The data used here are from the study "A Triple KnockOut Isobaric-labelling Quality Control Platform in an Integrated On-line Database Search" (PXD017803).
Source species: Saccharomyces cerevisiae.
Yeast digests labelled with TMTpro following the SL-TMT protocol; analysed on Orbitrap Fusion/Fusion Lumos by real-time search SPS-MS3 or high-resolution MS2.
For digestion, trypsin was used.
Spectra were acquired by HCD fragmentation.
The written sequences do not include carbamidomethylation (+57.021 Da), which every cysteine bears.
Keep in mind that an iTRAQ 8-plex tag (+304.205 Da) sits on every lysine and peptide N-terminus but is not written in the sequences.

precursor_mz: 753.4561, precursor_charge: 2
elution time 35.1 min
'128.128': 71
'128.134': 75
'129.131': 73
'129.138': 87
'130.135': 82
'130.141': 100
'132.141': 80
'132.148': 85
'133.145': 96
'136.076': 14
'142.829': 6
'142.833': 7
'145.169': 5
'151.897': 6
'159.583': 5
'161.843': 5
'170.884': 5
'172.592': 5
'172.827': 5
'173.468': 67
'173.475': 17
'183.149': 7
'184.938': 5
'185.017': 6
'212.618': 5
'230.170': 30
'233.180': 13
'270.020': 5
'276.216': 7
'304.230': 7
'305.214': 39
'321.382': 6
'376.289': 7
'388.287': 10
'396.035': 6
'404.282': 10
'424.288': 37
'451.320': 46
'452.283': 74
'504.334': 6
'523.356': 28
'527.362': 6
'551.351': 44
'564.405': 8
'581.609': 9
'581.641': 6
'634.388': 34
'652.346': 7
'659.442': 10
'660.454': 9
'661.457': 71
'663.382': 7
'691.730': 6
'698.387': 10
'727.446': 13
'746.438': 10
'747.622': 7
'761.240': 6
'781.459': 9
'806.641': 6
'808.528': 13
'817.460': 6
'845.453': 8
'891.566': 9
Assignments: 451.320 y(1) +K | 564.405 y(2) +I | 661.457 y(3) +P | 808.528 y(4) +F | 452.283 b(1) +F | 551.351 b(2) +V | 698.387 b(3) +M[Oxidation] | 845.453 b(4) +F | 891.566 y(5)-CH4SO | 634.388 b(3)-CH4SO | 781.459 b(4)-CH4SO | 424.288 a(1) | 523.356 a(2) | 817.460 a(4) | 305.214 whole tag
Best match: FVM[Oxidation]FPIK (almost certain)
Modified residues: oxidation on M3; Chemical formula: C59[13C]14H116N14[15N]2O15S; Precursor mass error: +2.6 ppm; Backbone bonds with an ion: 6 of 6; From protein: Ribonucleoside-diphosphate reductase small chain 2 (RNR4, P49723); Position in protein: 35-41; Measured neutral mass: 1504.898 Da; Order not shown by the fragments: none